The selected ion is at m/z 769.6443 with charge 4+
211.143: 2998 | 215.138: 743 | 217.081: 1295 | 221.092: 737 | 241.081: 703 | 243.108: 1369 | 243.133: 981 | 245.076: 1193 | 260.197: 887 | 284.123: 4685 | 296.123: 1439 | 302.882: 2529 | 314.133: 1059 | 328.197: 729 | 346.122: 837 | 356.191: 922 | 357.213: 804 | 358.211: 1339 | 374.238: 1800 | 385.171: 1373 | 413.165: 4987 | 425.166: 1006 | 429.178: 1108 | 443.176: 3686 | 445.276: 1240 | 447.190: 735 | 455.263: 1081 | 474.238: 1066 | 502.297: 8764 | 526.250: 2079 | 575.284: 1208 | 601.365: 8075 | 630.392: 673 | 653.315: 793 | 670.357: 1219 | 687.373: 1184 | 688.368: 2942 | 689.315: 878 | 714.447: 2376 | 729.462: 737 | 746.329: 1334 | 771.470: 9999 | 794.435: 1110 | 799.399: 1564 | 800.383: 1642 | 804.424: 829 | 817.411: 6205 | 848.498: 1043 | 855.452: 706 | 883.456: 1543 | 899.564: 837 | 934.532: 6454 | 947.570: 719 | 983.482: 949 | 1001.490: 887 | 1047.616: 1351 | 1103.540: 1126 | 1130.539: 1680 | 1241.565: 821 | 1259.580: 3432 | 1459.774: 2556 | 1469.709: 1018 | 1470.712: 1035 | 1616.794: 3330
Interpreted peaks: int PL 211.14, int TI 215.14, int SE 217.08, int YG 221.09, int GAN 243.11, int IE 243.13, int DE 245.08, y2 260.20, int PAD 284.12, int EPS-H2O 296.12, int EPS 314.13, int SEE 346.12, int GANL 356.19, y3-NH3 357.21, int PLF 358.21, y3 374.24, int PADE 413.17, int EPSE 443.18, y4 445.28, int MDVT 447.19, int PLFP 455.26, b4 474.24, y5 502.30, int PADEL 526.25, b5 575.28, y6 601.37, int PSEEPL 653.32, b6-H2O 670.36, b6 688.37, int PADELY 689.32, y7 714.45, y8 771.47, b7-H2O 799.40, b7-NH3 800.38, b7 817.41, y9 934.53, b9-H2O 983.48, b9 1001.49, y10 1047.62, b10 1130.54, b11-H2O 1241.57, b11 1259.58, y14 1459.77, b13 1469.71, b13 M+1 1470.71, b14 1616.79
Peptide: KMDVTIEPSEEPLFPADELYGIVGANLK (confidence 0.99)
Modifications: none | Precursor error: -1.3 ppm | Backbone bonds with an ion: 18 of 27 | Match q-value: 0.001 | Protein: Methylcrotonoyl-CoA carboxylase beta chain, mitochondrial (Mccc2, Q3ULD5) | Location: 299-326 | Protein's organism: Mus musculus | Observed mass: 3074.548 Da | Order taken from the database: K1-V4, P8-S9, P12-L13, P15-E18, L27-K28

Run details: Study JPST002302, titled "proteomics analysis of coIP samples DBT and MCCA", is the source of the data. Sample origin: Mus musculus. Sample details: genotype: wild type; treatment: anti-MCCA antibody pull-down. Digestion enzyme: trypsin. Setup: Q Exactive, HCD.